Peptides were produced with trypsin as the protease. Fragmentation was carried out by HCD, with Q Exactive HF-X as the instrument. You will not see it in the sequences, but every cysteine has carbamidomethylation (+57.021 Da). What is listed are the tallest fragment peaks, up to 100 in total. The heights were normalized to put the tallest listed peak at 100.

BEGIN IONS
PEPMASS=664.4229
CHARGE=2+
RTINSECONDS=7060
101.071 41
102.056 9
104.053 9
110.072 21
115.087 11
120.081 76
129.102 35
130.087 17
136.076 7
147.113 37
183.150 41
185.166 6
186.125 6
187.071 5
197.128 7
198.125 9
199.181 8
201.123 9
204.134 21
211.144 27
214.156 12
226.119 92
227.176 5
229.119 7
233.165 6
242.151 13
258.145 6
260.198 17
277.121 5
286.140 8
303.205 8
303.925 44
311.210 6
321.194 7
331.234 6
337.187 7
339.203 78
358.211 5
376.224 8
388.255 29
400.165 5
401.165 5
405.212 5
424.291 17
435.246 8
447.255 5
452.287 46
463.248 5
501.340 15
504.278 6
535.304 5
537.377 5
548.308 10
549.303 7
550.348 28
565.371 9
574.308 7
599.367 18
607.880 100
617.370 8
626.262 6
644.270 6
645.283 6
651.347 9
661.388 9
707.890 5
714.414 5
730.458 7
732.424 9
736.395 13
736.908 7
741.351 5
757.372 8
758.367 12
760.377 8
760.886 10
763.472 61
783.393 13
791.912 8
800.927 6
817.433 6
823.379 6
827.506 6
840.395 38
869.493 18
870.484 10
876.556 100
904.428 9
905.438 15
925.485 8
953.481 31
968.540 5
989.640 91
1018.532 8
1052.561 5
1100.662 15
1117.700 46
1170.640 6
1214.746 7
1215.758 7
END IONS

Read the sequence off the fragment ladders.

The precursor m/z of 664.4229 at charge 2+ translates to a neutral mass of 1326.831 Da.

In the y series, reading runs from the C-terminus and begins at water plus a proton (19.018):
y1 147.113: +128.095 = K
y2 260.198: +113.085 = L/I
y3 331.234: +71.036 = A
y4 388.255: +57.021 = G
y5 501.340: +113.085 = L/I
y7 763.472: +262.132 = a gap consistent with V + Y
y8 876.556: +113.084 = L/I
y9 989.640: +113.084 = L/I
y10 1117.700: +128.060 = Q
y11 1214.746: +97.046 = P
Subtract the last y ion from the whole peptide (MH+): 113.09 = L/I

Take a proton (1.007) as the start and read the b series from the N-terminus:
b2 211.144: +210.137 = a gap consistent with L/I + P
b3 339.203: +128.059 = Q
b4 452.287: +113.084 = L/I
b5 565.371: +113.084 = L/I
b7 827.506: +262.135 = a gap consistent with V + Y

These steps get as far as LPQLL(262.135 Da)LGALK, leaving the gaps open. Any L could be I.

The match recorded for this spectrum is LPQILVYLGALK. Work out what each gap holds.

The gap of 262.135 is VY, calculated 262.132.
Whole peptide: calculated 1326.828 Da, measured 1326.831.

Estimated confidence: 99%
Fragment assignments: y1 (147.113), y2 (260.198), y3 (331.234), y4 (388.255), y5 (501.340), y7 (763.472), y8 (876.556), y9 (989.640), y10 (1117.700), y11 (1214.746), y11++ (607.880), b2 (211.144), b3 (339.203), b4 (452.287), b5 (565.371), b7 (827.506), y1-H2O (129.102), y1-NH3 (130.087), y10-NH3 (1100.662), y11-NH3++ (599.367), b3-H2O (321.194), a2 (183.150), a3 (311.210), a4 (424.291), a5 (537.377), int(PQ-CO) (198.125), int(IL-CO) (199.181), int(QI-CO) (214.156), int(PQ) (226.119), int(IL) (227.176), int(QI) (242.151), int(LVY) (376.224), int(YLGA) (405.212), int(PQILVY) (714.414), Q immonium (101.071), Y immonium (136.076), y11 iso1 (1215.758)